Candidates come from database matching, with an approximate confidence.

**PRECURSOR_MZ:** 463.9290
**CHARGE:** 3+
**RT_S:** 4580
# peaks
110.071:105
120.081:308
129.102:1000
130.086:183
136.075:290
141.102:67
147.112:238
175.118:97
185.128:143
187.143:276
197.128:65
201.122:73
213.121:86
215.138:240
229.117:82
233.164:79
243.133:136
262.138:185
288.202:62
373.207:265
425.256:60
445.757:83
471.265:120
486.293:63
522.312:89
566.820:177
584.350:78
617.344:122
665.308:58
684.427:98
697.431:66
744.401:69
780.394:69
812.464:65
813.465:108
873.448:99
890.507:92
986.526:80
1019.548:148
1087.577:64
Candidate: [+57.0215]-VTLEYRPVIDK
Chance of being right: 0.85
Other contenders: anything else, 0.15
Modified residues: carbamidomethylation on the N-terminus | Monoisotopic mass: 1388.7664 Da | Error: -0.9 ppm | Share of listed intensity explained: 59% | Protein match: Succinate dehydrogenase [ubiquinone] flavoprotein subunit, mitochondrial (Sdha, Q8K2B3)
Assignments: a1 129.102 | y1-NH3 130.086 | imm. Y 136.075 | y1 147.112 | TL-CO internal 187.143 | PV internal 197.128 | ID-CO internal 201.122 | TL internal 215.138 | ID internal 229.117 | LE internal 243.133 | y2 262.138 | y7++ 445.757 | y9++ 566.820 | y10++ 617.344 | y7 890.507 | y8 1019.548

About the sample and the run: Biological source: Mus musculus. Sample details: genotype: wild type. Digestion was done with trypsin. How were the spectra acquired? On Q Exactive Plus, using HCD.